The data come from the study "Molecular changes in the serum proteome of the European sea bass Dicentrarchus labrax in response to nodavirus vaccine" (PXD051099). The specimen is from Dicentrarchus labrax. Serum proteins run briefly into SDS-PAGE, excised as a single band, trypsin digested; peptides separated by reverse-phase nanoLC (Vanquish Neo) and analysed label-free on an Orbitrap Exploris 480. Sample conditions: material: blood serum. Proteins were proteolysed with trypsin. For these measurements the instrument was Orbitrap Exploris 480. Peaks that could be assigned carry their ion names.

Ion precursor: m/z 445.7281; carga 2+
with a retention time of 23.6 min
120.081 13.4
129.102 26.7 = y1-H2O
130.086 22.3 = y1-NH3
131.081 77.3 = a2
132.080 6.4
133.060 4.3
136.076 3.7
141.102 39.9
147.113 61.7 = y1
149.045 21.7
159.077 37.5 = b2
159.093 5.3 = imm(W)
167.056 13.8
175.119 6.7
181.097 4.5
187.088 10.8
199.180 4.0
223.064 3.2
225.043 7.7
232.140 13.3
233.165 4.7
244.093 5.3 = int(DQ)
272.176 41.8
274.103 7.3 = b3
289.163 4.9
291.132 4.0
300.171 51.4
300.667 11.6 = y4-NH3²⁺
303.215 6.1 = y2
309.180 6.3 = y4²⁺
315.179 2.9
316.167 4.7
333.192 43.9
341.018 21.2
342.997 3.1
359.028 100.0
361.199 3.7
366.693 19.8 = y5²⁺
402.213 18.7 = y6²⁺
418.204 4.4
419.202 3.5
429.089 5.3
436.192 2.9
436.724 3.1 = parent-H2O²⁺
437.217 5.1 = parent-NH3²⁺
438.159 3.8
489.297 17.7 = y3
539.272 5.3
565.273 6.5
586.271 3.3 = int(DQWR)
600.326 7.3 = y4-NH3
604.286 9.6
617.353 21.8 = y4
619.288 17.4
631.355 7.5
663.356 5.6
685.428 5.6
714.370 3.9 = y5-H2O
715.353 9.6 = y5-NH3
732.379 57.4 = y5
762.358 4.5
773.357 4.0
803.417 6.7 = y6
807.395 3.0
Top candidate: SADQWRK
Probability correct: 99%
Could also be: none
PTMs: none; Chemical formula: C38H59N13O12; Intensity explained: 46%; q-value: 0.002; Observed mass: 889.442 Da; Order taken from the database: none